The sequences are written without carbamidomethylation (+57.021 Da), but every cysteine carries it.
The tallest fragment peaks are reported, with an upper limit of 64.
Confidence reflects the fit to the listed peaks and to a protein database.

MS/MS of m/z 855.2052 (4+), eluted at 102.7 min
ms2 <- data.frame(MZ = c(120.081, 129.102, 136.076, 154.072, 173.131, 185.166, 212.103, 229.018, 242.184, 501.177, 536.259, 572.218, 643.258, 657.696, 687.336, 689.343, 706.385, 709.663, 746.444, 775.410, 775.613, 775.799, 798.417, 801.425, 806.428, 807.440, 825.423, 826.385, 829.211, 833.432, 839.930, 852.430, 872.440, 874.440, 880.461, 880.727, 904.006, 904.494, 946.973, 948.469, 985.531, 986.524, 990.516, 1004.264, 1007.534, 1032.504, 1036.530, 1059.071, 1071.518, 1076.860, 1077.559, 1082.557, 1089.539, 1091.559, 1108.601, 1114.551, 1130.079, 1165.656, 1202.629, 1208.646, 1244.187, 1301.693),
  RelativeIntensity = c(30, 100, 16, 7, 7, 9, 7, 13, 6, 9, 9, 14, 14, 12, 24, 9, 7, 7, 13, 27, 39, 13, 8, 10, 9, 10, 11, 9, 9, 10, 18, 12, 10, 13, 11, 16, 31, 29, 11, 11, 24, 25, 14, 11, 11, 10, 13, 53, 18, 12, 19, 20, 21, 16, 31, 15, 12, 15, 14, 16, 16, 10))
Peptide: KELDSNPFASLVFYWEPLNRQVRVEGPVK (confidence 0.90)
Chemical formula: C158H241N41O44
Calculated mass: 3416.7881 Da
Matched intensity: 42%
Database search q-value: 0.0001
Source protein: Pyridoxine-5'-phosphate oxidase (PNPO, Q9NVS9)
Residues: 119-147
Organism: Homo sapiens
Order taken from the database: K1-N6, P7-F8, W15-E16, P17-K29
Fragment matches: 120.08: imm F, 129.10: y1-H2O, 136.08: imm Y, 536.26: b10-H2O 2+, 687.34: b6, 706.39: y17 3+, 746.44: y13 2+, 904.01: y15 2+, 985.53: y16 2+, 1059.07: y17 2+, 1071.52: b10-H2O, 1089.54: b10, 1108.60: y18 2+, 1202.63: b11, 1208.65: y20 2+, 1244.19: y21 2+, 1301.69: b12

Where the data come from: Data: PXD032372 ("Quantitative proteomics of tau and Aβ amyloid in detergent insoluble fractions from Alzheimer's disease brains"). The sample originates from Homo sapiens. Experimental condition: material: frontal cortex; clinical group: Alzheimer's disease. Digest: Lys-N. Instrument used: Orbitrap Eclipse. Fragmentation used: HCD.